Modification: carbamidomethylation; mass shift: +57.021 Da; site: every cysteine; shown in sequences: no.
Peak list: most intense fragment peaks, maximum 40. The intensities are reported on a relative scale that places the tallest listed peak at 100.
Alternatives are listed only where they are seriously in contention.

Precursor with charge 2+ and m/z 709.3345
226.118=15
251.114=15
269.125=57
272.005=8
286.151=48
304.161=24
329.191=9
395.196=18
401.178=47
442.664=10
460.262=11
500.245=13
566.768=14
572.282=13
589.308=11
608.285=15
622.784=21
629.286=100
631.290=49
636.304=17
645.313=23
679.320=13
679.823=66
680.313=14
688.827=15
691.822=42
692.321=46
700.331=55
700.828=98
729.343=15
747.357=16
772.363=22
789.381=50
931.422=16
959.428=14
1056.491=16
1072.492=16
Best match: ERDIDAEERER
Confidence: high, 99%
Modified residues: none | Molecular formula: C55H92N20O24 | Monoisotopic mass: 1416.6593 Da | Precursor mass error: -3.4 ppm | Explained intensity: 57% | Taxon: Leishmania mexicana | Residues whose order the peaks leave open: E1-R2, I4-D5, E10-R11
Peak identities: 269.125 = b2-NH3, 286.151 = b2, 304.161 = y2, 395.196 = y6 2+, 401.178 = b3, 460.262 = y3, 500.245 = y8-H2O 2+, 566.768 = y9 2+, 572.282 = y4-NH3, 589.308 = y4, 629.286 = b5, 636.304 = y10-NH3 2+, 700.331 = b6, 700.828 = prec-NH3 2+, 772.363 = y6-NH3, 789.381 = y6

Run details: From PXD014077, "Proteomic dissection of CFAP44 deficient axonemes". Sample from Leishmania mexicana MHOM/GT/2001/U1103. Sample conditions: strain: MHOM/GT/2001/U1103 Cas9 T7; material: flagellar skeletons (axonemes) of promastigotes; genotype: parental (Cas9 T7); extract: detergent- and salt-insoluble flagellar skeleton fraction. Peptides were produced with trypsin as the protease. Peptides were fragmented with HCD and the spectra were recorded on Q Exactive.